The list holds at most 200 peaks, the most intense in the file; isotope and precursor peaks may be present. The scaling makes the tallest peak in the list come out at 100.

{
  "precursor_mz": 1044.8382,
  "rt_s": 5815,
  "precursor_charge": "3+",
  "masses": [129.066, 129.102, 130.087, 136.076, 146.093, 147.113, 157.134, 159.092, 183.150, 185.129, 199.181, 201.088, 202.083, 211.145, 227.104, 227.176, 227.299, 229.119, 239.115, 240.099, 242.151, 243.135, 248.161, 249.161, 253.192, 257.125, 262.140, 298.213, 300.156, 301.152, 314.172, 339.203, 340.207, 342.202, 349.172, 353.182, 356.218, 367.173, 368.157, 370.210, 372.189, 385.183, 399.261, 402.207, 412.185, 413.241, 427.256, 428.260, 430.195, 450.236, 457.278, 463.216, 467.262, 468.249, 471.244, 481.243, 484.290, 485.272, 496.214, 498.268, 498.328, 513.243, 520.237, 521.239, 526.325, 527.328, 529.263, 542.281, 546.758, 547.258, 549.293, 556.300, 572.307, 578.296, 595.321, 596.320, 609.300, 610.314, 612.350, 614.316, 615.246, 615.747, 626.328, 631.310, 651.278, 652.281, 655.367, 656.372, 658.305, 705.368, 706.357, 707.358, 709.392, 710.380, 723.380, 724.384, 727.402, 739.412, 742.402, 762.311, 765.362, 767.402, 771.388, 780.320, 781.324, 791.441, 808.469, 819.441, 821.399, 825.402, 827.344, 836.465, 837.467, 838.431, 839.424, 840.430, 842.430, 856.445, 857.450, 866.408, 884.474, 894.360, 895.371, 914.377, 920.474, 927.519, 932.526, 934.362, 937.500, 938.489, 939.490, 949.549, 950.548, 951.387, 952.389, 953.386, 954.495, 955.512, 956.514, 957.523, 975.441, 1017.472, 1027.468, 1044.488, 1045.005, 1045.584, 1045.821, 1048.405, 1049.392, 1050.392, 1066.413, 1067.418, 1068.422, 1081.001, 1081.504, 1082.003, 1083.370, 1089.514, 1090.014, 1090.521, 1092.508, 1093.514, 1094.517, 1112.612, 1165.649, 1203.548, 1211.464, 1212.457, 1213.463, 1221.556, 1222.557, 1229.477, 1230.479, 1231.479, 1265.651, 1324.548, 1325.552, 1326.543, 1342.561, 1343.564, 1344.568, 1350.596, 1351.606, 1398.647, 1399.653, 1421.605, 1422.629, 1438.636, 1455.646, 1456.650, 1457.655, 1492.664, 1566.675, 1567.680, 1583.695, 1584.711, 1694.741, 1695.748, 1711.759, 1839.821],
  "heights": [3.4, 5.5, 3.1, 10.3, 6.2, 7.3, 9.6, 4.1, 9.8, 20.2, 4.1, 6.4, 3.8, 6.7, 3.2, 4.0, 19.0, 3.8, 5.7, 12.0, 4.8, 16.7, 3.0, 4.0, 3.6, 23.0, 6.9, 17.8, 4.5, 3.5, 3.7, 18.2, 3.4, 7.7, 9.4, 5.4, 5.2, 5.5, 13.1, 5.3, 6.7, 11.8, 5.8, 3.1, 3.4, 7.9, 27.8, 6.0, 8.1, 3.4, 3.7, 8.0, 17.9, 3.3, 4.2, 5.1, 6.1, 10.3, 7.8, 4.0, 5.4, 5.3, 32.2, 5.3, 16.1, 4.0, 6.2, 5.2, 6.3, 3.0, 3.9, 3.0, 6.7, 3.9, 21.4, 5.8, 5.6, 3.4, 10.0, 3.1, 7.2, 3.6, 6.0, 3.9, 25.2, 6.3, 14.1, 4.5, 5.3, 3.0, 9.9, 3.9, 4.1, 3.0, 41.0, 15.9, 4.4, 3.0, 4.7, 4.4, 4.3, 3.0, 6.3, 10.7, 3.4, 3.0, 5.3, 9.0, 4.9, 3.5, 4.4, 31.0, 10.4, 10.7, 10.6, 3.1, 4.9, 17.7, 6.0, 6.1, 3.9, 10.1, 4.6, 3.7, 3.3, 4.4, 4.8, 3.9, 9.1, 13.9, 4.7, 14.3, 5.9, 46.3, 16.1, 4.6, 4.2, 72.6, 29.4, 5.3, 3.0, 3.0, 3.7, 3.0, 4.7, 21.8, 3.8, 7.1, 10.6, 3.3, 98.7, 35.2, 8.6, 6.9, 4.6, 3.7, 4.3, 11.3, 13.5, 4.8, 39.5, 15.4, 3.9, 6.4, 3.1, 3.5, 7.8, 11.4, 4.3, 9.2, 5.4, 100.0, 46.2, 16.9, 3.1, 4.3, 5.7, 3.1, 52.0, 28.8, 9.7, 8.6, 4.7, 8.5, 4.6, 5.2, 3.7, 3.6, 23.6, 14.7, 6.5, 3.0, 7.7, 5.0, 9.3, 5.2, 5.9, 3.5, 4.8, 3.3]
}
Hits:
1) ALLEVESNVPIQQQQLLYN(+0.98)GNEMGNSDK	99%
Modified residues: deamidation on N19
Elemental formula: C133H214N36O49S
Calculated mass: 3131.5081 Da
Order taken from the database: A1-L2, P10-I11
Fragment assignments: 129.102 y1-H2O, 130.087 y1-NH3, 136.076 imm. Y, 147.113 y1, 157.134 a2, 183.150 PI-CO internal, 185.129 b2, 199.181 LL-CO internal, 202.083 SN internal, 211.145 PI internal, 227.176 LL internal, 229.119 EV internal, 242.151 IQ internal, 243.135 LE internal, 257.125 QQ internal, 262.140 y2, 298.213 b3, 301.152 SNV internal, 339.203 PIQ internal, 340.207 PIQ internal iso1, 342.202 LEV internal, 349.172 y3, 356.218 LLE internal, 370.210 IQQ internal, 385.183 QQQ internal, 399.261 a4, 427.256 b4, 428.260 b4 iso1, 430.195 VESN internal, 463.216 y4, 467.262 PIQQ internal, 471.244 LEVE internal, 498.268 IQQQ internal, 498.328 a5, 513.243 QQQQ internal, 520.237 y5, 521.239 y5 iso1, 526.325 b5, 527.328 b5 iso1, 595.321 PIQQQ internal, 596.320 PIQQQ internal iso1, 615.246 y11++, 615.747 y11++ iso1, 651.278 y6, 652.281 y6 iso1, 655.367 b6, 656.372 b6 iso1, 723.380 PIQQQQ internal, 724.384 PIQQQQ internal iso1, 742.402 b7, 762.311 y7-H2O, 780.320 y7, 781.324 y7 iso1, 838.431 b8-H2O, 839.424 b8-NH3, 840.430 b8-NH3 iso1, 856.445 b8, 857.450 b8 iso1, 894.360 y8, 895.371 y8 iso1, 927.519 a9, 934.362 y9-NH3, 937.500 b9-H2O, 938.489 b9-NH3, 939.490 b9-NH3 iso1, 951.387 y9, 952.389 y9 iso1, 953.386 y9 iso2, 955.512 b9, 956.514 b9 iso1, 957.523 b9 iso2, 975.441 y17-H2O++, 1048.405 y10-H2O, 1049.392 y10-NH3, 1050.392 y10-NH3 iso1, 1066.413 y10, 1067.418 y10 iso1, 1068.422 y10 iso2, 1081.001 y19-NH3++, 1081.504 y19-NH3++ iso1, 1082.003 y19-NH3++ iso2, 1089.514 y19++, 1090.014 y19++ iso1, 1090.521 y19++ iso2, 1165.649 b11, 1211.464 y11-H2O, 1212.457 y11-NH3, 1213.463 y11-NH3 iso1, 1229.477 y11, 1230.479 y11 iso1, 1231.479 y11 iso2, 1324.548 y12-H2O, 1325.552 y12-H2O iso1, 1342.561 y12, 1343.564 y12 iso1, 1344.568 y12 iso2, 1455.646 y13, 1456.650 y13 iso1, 1457.655 y13 iso2, 1566.675 y14-NH3, 1567.680 y14-NH3 iso1, 1583.695 y14, 1584.711 y14 iso1, 1694.741 y15-NH3, 1695.748 y15-NH3 iso1, 1711.759 y15, 1839.821 y16

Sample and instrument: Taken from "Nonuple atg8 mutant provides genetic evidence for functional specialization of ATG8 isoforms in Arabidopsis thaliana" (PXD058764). Derived from Arabidopsis thaliana. Sample conditions: strain: Col-0; material: seedlings, 7-day-old; extract: streptavidin pull-down of biotinylated proteins, on-bead trypsin digest. Proteolytic enzyme: trypsin. Note that the data were acquired on Orbitrap Exploris 480 with HCD fragmentation.